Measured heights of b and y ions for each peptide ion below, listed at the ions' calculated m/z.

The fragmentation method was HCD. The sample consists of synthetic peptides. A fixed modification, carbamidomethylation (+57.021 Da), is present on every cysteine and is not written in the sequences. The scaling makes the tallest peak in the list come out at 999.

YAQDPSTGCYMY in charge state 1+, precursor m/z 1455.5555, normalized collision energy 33
235.108	97	b2
313.122	43	y2
363.166	128	b3
476.185	58	y3
478.193	311	b4
575.246	128	b5
662.278	96	b6
763.326	168	b7
794.285	86	y6
820.347	124	b8
978.370	999	y8
980.378	223	b9
1093.396	63	y9
1143.441	108	b10

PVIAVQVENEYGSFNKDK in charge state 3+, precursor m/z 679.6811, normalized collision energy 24
147.113	76	y1
197.128	563	b2
262.140	40	y2
310.213	170	b3
381.250	162	b4
479.735	60	y8²⁺
480.318	84	b5
504.278	23	y4
601.278	47	y10²⁺
665.799	42	y11²⁺
707.445	35	b7
715.333	74	y12²⁺
738.378	29	y6
779.363	210	y13²⁺
795.400	143	y7
828.897	242	y14²⁺
864.415	451	y15²⁺
920.957	999	y16²⁺
958.463	95	y8
970.492	199	y17²⁺
1079.573	38	b10
1087.505	29	y9
1201.548	48	y10
1330.591	42	y11

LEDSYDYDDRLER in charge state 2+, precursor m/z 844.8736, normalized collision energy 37
175.119	999	y1
243.134	488	b2
304.162	150	y2
358.161	245	b3
417.246	364	y3
445.193	82	b4
483.736	964	y7²⁺
541.249	80	y8²⁺
573.347	232	y4
622.781	82	y9²⁺
666.297	863	y10²⁺
688.374	73	y5
723.810	202	y11²⁺
788.332	84	y12²⁺
1272.501	103	b10

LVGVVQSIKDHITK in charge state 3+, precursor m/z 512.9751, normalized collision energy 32
147.113	64	y1
213.160	190	b2
248.160	127	y2
270.181	30	b3
361.245	25	y3
369.250	7	b4
498.303	61	y4
535.304	67	y9²⁺
584.838	182	y10²⁺
588.840	9	b11²⁺
613.330	29	y5
634.372	40	y11²⁺
662.883	999	y12²⁺
712.417	185	y13²⁺
741.425	43	y6
854.509	30	y7
941.541	70	y8
1069.600	39	y9
1168.668	10	y10

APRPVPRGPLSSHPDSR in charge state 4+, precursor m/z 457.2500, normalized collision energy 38
163.103	14	b3²⁺
169.097	45	b2
175.119	191	y1
237.619	331	y4²⁺
262.151	999	y2
306.148	22	y5²⁺
325.198	101	b3
377.178	327	y3
387.740	68	b7²⁺
416.251	52	b8²⁺
474.231	567	y4
521.319	186	b5
564.835	101	b11²⁺
608.352	305	b12²⁺
611.290	21	y5
653.337	30	y12²⁺
676.881	77	b13²⁺
751.397	34	y14²⁺
785.354	25	y7

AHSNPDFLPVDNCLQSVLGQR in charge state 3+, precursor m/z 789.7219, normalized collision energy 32
175.119	213	y1
209.103	130	b2
296.135	43	b3
303.178	45	y2
311.633	49	b6²⁺
360.199	540	y3
385.167	53	b7²⁺
410.178	169	b4
441.709	44	b8²⁺
473.283	457	y4
490.235	44	b9²⁺
572.352	226	y5
622.258	189	b6
654.304	57	b12²⁺
659.383	736	y6
734.320	126	b13²⁺
743.378	296	y13²⁺
769.326	435	b7
787.442	752	y7
799.920	40	y14²⁺
882.410	999	b8
898.407	35	b16²⁺
900.526	321	y8
1060.557	180	y9
1078.532	115	b10
1174.600	160	y10
1193.559	58	b11
1289.627	281	y11
1307.601	58	b12
1388.695	61	y12
1467.632	45	b13
1485.748	173	y13

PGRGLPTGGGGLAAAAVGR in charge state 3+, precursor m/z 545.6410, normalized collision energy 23
175.119	8	y1
232.140	32	y2
272.664	12	y6²⁺
289.674	7	b6²⁺
308.182	33	y7²⁺
331.209	50	y3
340.198	20	b7²⁺
364.724	25	y8²⁺
368.709	14	b8²⁺
393.235	4	y9²⁺
397.219	22	b9²⁺
402.246	133	y4
425.730	55	b10²⁺
454.241	238	b11²⁺
473.283	261	y5
478.767	5	y12²⁺
481.288	48	b5
510.783	478	b12²⁺
544.320	420	y6
546.301	999	b13²⁺
577.817	41	y14²⁺
581.820	215	b14²⁺
615.357	523	y7
617.339	115	b15²⁺
652.857	59	b16²⁺
679.389	31	b7
702.391	21	b17²⁺
728.441	35	y8
730.902	5	b18²⁺
736.410	28	b8
785.463	34	y9
793.432	25	b9
842.484	22	y10
850.453	26	b10
899.506	15	y11
907.474	132	b11
956.527	24	y12
1020.559	46	b12
1057.575	4	y13
1091.596	12	b13

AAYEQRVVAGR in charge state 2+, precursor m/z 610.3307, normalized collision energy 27
143.081	83	b2
175.119	365	y1
232.140	102	y2
303.178	138	y3
306.145	108	b3
329.211	62	y6²⁺
393.241	999	y7²⁺
402.246	145	y4
435.187	60	b4
501.314	154	y5
539.294	112	y9²⁺
719.347	106	b6
818.416	78	b7
917.484	198	b8
988.521	137	b9
1045.542	327	b10

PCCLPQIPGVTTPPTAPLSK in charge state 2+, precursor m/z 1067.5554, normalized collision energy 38
147.113	46	y1
234.145	149	y2
258.091	356	b2
347.229	39	y3
418.121	815	b3
444.282	385	y4
515.319	82	y5
531.205	415	b4
713.419	100	y7
756.317	148	b6
810.472	999	y8
869.401	91	b7
911.520	75	y9
1012.567	42	y10
1265.710	259	y13